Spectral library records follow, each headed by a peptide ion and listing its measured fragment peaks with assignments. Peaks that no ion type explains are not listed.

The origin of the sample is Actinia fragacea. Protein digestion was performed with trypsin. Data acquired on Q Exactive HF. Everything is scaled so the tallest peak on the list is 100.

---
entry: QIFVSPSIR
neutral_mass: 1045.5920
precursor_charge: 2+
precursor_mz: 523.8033
mz: [101.071,120.081,158.092,173.128,175.118,187.107,201.123,214.154,219.149,224.139,225.123,236.647,242.149,247.143,371.207,372.189,455.260,472.286,514.797,542.292,559.318,658.385,805.453,918.535]
relInt: [6,60,3,10,19,5,4,44,17,22,6,3,12,8,9,11,7,30,17,4,74,42,100,5]
ann: ["a1+","imm. F","y1-NH3+","int(SI-CO)","y1+","int(VS)","int(SI)","a2+","int(FV-CO)","b2-H2O+","b2-NH3+","y4++","b2+","int(FV)","b3-H2O+","b3-NH3+","y4-NH3+","y4+","precursor-H2O++","y5-NH3+","y5+","y6+","y7+","y8+"]
Conf.: 0.99

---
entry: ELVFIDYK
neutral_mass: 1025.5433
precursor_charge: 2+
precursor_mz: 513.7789
mz: [102.055,120.081,129.102,130.086,136.075,147.112,185.164,201.122,213.159,215.138,219.149,225.123,229.118,233.164,243.133,247.143,261.159,292.164,310.175,324.191,376.185,407.190,425.201,475.252,538.285,667.342,685.353,784.422]
relInt: [13,98,40,14,42,37,8,10,7,100,17,12,9,21,30,19,10,6,94,17,33,6,57,8,37,6,74,38]
ann: ["a1+","imm. F","y1-H2O+","y1-NH3+","imm. Y","y1+","int(LV-CO)","int(ID-CO)","int(LV)","a2+","int(VF-CO)","b2-H2O+","int(ID)","int(FI-CO)","b2+","int(VF)","int(FI)","y2-H2O+","y2+","b3-H2O+","int(FID)","y3-H2O+","y3+","int(VFID)","y4+","y5-H2O+","y5+","y6+"]
Conf.: 0.99

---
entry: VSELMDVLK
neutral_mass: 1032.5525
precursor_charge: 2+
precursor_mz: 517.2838
mz: [102.055,104.053,129.102,130.086,147.112,159.112,169.097,187.107,260.196,298.138,330.164,346.140,359.263,474.288,605.331,718.416,847.457,934.487]
relInt: [37,27,71,36,100,72,35,48,77,25,15,20,32,29,39,40,49,91]
ann: ["imm. E","imm. M","y1-H2O+","y1-NH3+","y1+","a2+","b2-H2O+","b2+","y2+","b3-H2O+","int(SEL)","int(MDV)","y3+","y4+","y5+","y6+","y7+","y8+"]
Conf.: 0.99

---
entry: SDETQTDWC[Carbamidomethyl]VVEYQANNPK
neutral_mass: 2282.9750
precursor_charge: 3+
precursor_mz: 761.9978
mz: [101.071,102.055,129.102,133.043,136.075,147.112,159.091,203.066,244.165,332.108,433.155,472.248,543.286,561.210,654.319,662.260,671.346,759.277,834.407,963.448,1062.522,1123.400,1161.578]
relInt: [28,24,30,21,100,31,21,24,51,17,13,22,39,14,25,15,46,14,78,53,61,18,15]
ann: ["imm. Q","imm. E","y1-H2O+","imm. C(cam)","imm. Y","y1+","imm. W","b2+","y2+","b3+","b4+","y4+","y5+","b5+","y6-NH3+","b6+","y6+","b7-H2O+","y7+","y8+","y9+","b9+","y10+"]
Conf.: 0.99

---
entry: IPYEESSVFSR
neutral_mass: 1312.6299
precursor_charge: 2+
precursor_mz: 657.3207
mz: [102.055,120.081,136.075,175.118,183.149,211.143,390.164,409.218,519.206,595.317,600.778,682.349,811.390,922.418,940.432,1103.498,1200.549]
relInt: [9,19,44,25,18,17,16,11,11,14,100,42,50,12,92,97,29]
ann: ["imm. E","imm. F","imm. Y","y1+","a2+","b2+","int(PYE)","y3+","int(PYEE)","y5+","y10++","y6+","y7+","y8-H2O+","y8+","y9+","y10+"]
Conf.: 0.99

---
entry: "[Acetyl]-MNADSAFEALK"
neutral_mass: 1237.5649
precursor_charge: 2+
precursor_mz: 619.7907
mz: [104.053,120.080,129.102,130.086,146.063,147.113,158.092,174.058,186.087,260.196,288.100,301.114,331.233,348.155,765.408,880.440,951.474,1048.487,1065.525]
relInt: [52,41,19,17,66,29,31,100,36,25,82,16,24,30,35,88,17,18,18]
ann: ["imm. M","imm. F","y1-H2O+","y1-NH3+","a1+","y1+","int(NA-CO)","b1+","int(NA)","y2+","b2+","int(NAD)","y3+","int(AFE)","y7+","y8+","y9+","y10-NH3+","y10+"]
Conf.: 0.99